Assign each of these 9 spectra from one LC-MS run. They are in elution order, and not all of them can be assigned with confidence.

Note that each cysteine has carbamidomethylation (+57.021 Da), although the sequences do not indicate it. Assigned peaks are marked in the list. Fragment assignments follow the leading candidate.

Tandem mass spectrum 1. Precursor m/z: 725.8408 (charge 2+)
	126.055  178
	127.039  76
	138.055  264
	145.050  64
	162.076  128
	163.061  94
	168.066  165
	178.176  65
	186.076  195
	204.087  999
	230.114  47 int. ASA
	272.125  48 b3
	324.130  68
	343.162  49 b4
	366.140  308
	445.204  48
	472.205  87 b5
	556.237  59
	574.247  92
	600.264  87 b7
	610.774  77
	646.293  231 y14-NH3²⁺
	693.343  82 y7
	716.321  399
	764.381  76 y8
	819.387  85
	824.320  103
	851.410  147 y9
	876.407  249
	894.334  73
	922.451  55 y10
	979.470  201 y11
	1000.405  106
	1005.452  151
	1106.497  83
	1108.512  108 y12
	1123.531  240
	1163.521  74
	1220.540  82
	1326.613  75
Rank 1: AAEAEGASASSTSSPK
Est. probability: 0.90
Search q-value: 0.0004
Measured neutral mass: 1449.667 Da

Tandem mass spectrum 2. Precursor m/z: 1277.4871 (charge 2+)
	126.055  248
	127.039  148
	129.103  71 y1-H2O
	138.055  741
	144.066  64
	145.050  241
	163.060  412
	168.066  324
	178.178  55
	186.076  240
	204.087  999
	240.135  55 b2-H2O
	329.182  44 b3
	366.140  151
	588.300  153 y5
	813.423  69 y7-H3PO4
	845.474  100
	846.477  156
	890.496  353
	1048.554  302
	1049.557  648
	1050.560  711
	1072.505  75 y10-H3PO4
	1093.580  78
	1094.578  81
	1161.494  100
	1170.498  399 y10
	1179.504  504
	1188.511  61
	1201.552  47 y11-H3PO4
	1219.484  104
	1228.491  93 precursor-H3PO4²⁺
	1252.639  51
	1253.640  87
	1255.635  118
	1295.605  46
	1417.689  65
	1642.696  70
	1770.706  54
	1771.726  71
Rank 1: EKAEEEGGS(ph)EEEGSDRS(ph)PQESK
Est. probability: 0.45
Measured neutral mass: 2552.960 Da

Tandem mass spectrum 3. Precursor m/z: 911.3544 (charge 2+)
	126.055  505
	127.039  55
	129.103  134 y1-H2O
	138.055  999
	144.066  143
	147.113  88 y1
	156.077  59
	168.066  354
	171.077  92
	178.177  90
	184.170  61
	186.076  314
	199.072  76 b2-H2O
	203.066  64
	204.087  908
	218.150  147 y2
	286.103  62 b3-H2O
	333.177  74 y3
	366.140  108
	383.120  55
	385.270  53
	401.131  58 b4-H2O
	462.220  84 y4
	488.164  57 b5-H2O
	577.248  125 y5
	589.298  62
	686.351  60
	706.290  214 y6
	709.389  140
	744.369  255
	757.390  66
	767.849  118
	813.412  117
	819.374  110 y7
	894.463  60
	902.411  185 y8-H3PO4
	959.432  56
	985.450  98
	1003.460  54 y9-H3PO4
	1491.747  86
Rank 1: ESSDSTNTT(ph)IEDEDAK
Est. probability: 0.80
Runners-up: ESSDSTNT(ph)TIEDEDAK (confidence 0.10)
Localization is not certain.
Measured neutral mass: 1820.694 Da

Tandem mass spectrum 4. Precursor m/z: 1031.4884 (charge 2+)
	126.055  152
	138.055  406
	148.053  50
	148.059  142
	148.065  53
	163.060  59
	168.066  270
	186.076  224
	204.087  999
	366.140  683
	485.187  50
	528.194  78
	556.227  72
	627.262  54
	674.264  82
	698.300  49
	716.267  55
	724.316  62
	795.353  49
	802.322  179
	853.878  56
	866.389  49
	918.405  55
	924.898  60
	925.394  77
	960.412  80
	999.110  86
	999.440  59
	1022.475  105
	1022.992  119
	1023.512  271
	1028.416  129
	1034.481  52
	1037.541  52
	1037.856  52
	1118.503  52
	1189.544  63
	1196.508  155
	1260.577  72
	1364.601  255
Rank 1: none found
Measured neutral mass: 2060.962 Da

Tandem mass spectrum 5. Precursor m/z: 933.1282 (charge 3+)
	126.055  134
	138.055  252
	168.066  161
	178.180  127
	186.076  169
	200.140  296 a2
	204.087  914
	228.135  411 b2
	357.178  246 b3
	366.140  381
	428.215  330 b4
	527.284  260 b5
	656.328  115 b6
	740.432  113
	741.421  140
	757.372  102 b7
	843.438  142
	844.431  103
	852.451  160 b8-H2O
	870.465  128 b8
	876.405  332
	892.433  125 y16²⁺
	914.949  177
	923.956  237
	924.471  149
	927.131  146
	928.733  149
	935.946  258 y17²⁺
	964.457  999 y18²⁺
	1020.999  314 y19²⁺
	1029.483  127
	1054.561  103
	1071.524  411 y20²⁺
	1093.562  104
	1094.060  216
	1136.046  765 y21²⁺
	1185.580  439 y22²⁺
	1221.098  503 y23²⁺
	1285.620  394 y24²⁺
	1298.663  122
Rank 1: NLEAVETLGSTSTICSDKTGTLTQ(deam)NR
Est. probability: 0.45
Runners-up: NLEAVETLGSTSTICSDKTGTLTQN(deam)R (confidence 0.35)
Localization is not certain.
Measured neutral mass: 2796.363 Da

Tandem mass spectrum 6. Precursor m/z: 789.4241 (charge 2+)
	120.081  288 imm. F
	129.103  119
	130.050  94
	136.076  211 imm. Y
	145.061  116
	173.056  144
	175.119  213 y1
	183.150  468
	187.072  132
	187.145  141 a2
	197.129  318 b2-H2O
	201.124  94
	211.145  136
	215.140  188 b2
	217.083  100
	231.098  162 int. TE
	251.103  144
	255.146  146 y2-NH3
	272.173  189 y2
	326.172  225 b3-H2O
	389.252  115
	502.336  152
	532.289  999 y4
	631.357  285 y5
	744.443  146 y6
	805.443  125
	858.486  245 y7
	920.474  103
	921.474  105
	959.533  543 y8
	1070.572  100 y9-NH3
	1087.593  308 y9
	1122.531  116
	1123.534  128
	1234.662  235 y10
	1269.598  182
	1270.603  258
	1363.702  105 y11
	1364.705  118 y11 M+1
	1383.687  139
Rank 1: LTEFQTNLVPYPR
Est. probability: 0.99
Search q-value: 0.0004
Measured neutral mass: 1576.834 Da

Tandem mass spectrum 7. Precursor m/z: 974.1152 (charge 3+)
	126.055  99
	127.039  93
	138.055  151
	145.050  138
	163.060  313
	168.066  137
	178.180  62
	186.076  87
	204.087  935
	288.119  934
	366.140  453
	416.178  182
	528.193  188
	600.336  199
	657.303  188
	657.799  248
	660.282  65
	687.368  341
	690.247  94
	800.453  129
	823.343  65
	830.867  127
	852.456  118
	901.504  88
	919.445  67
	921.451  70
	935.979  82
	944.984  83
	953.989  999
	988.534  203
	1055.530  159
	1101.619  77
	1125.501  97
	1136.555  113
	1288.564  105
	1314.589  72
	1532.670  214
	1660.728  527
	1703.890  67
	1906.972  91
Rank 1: none found
Measured neutral mass: 2919.324 Da

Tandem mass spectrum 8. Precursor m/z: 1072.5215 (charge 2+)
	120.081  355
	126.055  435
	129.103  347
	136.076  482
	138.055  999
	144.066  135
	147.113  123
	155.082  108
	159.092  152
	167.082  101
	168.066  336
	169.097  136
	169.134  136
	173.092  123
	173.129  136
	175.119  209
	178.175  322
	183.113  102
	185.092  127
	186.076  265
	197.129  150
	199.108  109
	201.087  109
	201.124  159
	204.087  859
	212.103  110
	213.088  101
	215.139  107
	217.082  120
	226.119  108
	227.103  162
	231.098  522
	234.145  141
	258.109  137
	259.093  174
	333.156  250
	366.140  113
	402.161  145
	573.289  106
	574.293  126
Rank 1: no peptide assigned
Measured neutral mass: 2143.028 Da

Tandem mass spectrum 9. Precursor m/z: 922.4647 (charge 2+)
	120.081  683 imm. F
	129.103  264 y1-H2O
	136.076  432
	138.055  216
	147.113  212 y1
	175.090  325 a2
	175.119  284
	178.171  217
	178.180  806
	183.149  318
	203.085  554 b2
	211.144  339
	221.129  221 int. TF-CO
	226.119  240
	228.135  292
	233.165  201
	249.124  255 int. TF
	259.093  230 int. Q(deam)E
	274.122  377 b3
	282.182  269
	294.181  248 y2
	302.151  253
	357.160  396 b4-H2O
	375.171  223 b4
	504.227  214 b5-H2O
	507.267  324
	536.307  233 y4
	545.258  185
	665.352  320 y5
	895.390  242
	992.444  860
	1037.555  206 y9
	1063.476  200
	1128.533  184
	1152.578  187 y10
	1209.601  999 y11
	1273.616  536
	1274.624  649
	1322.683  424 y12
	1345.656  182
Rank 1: MAATFIGN(deam)STAIQ(deam)ELFK
Est. probability: 0.99
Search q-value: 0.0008
Measured neutral mass: 1842.915 Da

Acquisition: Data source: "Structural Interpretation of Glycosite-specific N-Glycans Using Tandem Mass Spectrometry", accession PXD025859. The study develops StrucGP, an algorithm for interpreting site-specific N-glycan structures on intact glycopeptides from tandem mass spectra. Intact glycopeptides from mouse brain, Drosophila cells and a mixture of four standard glycoproteins were analysed, using different combinations of desalting and enrichment columns and exoglycosidase digestions (sialidase, fucosidase, hexosaminidase, galactosidase) to validate the structure assignments. Recorded for this sample: organism: Mus musculus; material: brain; treatment: sialidase. Protease: trypsin. The spectra come from Orbitrap Fusion Lumos, and fragmentation was by HCD.